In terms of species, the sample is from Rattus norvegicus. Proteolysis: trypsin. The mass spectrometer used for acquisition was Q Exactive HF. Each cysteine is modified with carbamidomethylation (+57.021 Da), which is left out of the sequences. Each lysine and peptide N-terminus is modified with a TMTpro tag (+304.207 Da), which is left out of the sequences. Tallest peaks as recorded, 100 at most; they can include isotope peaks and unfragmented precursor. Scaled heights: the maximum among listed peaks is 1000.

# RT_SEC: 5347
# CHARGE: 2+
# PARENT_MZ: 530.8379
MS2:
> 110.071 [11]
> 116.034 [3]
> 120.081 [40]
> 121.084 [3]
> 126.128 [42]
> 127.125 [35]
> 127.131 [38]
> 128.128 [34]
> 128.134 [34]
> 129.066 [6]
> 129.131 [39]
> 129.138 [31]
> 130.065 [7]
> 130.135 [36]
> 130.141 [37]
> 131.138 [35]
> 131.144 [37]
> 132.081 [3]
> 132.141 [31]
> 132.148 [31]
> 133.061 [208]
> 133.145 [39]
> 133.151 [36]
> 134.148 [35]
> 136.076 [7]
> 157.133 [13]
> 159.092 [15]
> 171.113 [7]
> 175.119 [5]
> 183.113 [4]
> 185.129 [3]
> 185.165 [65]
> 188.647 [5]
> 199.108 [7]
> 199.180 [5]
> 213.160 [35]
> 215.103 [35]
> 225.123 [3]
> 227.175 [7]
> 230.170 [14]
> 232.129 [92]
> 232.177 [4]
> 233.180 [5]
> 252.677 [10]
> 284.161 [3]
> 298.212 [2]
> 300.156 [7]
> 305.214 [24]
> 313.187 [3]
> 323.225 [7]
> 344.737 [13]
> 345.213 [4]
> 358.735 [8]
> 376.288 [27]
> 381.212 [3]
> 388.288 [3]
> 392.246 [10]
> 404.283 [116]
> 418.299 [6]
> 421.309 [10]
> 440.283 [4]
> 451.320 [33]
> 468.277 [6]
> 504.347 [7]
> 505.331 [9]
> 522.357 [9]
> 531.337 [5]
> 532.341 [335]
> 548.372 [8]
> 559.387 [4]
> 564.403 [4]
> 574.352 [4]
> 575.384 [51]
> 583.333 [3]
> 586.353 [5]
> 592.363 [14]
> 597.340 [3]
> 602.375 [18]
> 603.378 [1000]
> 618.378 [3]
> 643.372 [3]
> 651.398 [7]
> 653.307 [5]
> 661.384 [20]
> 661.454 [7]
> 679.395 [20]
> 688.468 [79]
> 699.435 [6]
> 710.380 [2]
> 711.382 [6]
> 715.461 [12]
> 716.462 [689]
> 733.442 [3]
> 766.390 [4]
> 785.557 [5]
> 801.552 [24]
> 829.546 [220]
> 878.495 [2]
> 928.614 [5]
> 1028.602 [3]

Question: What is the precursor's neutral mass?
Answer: 1059.661 Da, where the mass equals 2 times (m/z − 1.00728).

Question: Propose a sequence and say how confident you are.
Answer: VQAILVN (strong)

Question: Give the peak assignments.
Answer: 116.034 (y1-NH3), 126.128 (tag reporter), 127.125 (tag reporter), 127.131 (tag reporter), 128.128 (tag reporter), 128.134 (tag reporter), 129.131 (tag reporter), 129.138 (tag reporter), 130.135 (tag reporter), 130.141 (tag reporter), 131.138 (tag reporter), 131.144 (tag reporter), 132.141 (tag reporter), 132.148 (tag reporter), 133.145 (tag reporter), 133.151 (tag reporter), 134.148 (tag reporter), 157.133 (AI-CO internal), 185.129 (AI internal), 185.165 (LV-CO internal), 199.180 (IL-CO internal), 213.160 (LV internal), 215.103 (y2-NH3), 227.175 (IL internal), 232.129 (y2), 298.212 (AIL internal), 305.214 (tag ion), 313.187 (QAI internal), 345.213 (y3), 376.288 (a1), 404.283 (b1), 440.283 (y4-H2O), 504.347 (a2), 575.384 (a3), 586.353 (b3-NH3), 603.378 (b3), 688.468 (a4), 699.435 (b4-NH3), 716.462 (b4), 801.552 (a5), 829.546 (b5), 928.614 (b6)